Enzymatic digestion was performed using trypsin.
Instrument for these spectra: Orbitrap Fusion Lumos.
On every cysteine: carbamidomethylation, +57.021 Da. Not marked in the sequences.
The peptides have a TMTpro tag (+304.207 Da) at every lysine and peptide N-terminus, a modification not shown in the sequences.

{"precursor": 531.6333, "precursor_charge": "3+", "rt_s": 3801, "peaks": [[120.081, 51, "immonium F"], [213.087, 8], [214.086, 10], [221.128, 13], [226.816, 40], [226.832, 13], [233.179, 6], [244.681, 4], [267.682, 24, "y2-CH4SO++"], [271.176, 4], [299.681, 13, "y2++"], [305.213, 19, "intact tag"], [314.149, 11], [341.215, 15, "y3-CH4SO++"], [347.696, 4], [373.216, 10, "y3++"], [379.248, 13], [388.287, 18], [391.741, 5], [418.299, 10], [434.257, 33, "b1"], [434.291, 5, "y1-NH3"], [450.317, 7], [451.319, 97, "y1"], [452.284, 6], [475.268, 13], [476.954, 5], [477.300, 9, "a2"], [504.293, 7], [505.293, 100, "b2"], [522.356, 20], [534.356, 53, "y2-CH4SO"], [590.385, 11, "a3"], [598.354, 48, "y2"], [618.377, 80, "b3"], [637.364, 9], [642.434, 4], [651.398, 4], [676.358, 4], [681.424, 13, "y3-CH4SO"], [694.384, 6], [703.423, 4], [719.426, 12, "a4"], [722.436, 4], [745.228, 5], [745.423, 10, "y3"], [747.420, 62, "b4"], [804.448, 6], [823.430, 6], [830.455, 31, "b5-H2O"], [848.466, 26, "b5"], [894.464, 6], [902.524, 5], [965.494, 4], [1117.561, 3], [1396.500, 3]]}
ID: EALETFM[+15.9949]K (prob. 99%)
Mods: oxidation on M7 | Molecular formula: C59[13C]14H119N11[15N]4O21S | Monoisotopic mass: 1591.8777 Da | Error: +0.2 ppm | Intensity explained: 72% | Measured neutral mass: 1591.878 Da | Order not fixed by the main ion series: none